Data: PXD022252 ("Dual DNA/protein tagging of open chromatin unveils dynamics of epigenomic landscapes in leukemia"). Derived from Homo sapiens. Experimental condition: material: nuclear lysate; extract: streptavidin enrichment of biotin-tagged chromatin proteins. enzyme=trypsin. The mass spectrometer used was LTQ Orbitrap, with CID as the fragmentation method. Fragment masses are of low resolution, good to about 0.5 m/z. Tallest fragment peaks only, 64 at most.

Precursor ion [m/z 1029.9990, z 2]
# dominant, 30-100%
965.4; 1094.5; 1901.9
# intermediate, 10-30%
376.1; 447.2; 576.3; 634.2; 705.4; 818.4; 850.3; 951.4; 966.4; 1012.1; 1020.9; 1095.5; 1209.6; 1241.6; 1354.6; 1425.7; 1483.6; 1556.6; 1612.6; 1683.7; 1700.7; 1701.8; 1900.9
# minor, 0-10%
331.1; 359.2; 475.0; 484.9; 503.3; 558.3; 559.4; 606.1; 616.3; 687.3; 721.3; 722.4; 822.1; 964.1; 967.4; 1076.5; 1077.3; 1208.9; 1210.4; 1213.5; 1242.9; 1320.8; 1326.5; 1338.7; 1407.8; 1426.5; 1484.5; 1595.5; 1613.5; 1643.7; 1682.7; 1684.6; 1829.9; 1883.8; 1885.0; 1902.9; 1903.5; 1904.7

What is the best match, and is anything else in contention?
[+229.1629]-EGSMSEDEFIEEAK[+229.1629]
Match probability: 99%

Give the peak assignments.
a1 331.1, y1 376.1, y2 447.2, b3 503.3, y3-H2O 558.3, y3 576.3, b4-H2O 616.3, b4 634.2, y4-H2O 687.3, y4 705.4, b5 721.3, b5 iso1 722.4, y5 818.4, b6 850.3, b7 965.4, b7 iso1 966.4, prec-H2O++ 1020.9, y7-H2O 1076.5, y7 1094.5, y7 iso1 1095.5, y8 1209.6, a9 1213.5, b9 1241.6, y9 1338.7, b10 1354.6, y10-H2O 1407.8, y10 1425.7, y10 iso1 1426.5, b11 1483.6, b11 iso1 1484.5, y11 1556.6, b12 1612.6, b12 iso1 1613.5, y12 1643.7, y13-H2O 1682.7, b13 1683.7, b13 iso1 1684.6, y13 1700.7, y13 iso1 1701.8

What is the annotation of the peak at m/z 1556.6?
The peak at m/z 1556.6 is the ion y11, which here means the last 11 residues (MSEDEFIEEAK), charge 1+.

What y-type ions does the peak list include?
y1, y2, y3, y4, y5, y7, y8, y9, y10, y11, y12 and y13.